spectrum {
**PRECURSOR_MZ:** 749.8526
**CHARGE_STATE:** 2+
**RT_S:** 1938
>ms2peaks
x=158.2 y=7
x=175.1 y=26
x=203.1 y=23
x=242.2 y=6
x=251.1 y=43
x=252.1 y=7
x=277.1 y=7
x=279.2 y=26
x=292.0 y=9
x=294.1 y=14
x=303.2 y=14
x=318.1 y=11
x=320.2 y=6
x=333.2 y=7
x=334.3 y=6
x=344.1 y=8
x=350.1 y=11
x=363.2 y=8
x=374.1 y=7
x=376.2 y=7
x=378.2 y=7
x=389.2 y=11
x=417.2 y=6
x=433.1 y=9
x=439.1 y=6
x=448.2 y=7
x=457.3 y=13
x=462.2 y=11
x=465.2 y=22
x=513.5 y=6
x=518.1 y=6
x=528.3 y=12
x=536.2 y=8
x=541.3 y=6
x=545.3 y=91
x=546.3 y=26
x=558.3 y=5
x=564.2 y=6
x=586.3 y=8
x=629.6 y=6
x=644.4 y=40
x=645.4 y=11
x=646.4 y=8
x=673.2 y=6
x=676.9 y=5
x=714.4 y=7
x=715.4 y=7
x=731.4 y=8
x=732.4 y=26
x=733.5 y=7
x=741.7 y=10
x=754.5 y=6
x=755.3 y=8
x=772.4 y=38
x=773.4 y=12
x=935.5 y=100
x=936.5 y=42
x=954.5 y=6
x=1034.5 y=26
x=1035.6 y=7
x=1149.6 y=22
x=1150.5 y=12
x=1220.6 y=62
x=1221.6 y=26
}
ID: FMADVYQVPASDR, confident
Formula: C66H99N17O21S | Calculated mass: 1497.6922 Da | Cleavages seen: 9 of 12 | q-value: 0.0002 | Observed mass: 1497.691 Da | Order not shown by the fragments: F1-M2, A10-D12
Fragment ions: {"175.1": "y1", "448.2": "y4", "545.3": "y5", "644.4": "y6", "772.4": "y7", "935.5": "y8", "1034.5": "y9", "1149.6": "y10", "1220.6": "y11", "279.2": "b2", "350.1": "b3", "465.2": "b4", "564.2": "b5", "954.5": "b8", "528.3": "y5-NH3", "754.5": "y7-H2O", "333.2": "b3-NH3", "251.1": "a2", "536.2": "a5", "645.4": "y6 isotope", "773.4": "y7 isotope", "936.5": "y8 isotope", "1035.6": "y9 isotope", "1150.5": "y10 isotope", "1221.6": "y11 isotope"}

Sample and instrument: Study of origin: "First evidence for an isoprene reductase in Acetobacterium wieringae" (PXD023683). Recorded for this sample: organism: enrichment culture (Acetobacterium wieringae and Comamonas sp.); material: cells; medium: H2/bicarbonate minimal medium; treatment: no isoprene; time: 10 days. enzyme=trypsin. Instrument and fragmentation method: Orbitrap Fusion Lumos, HCD. Expect fragment mass errors of up to 0.5 m/z.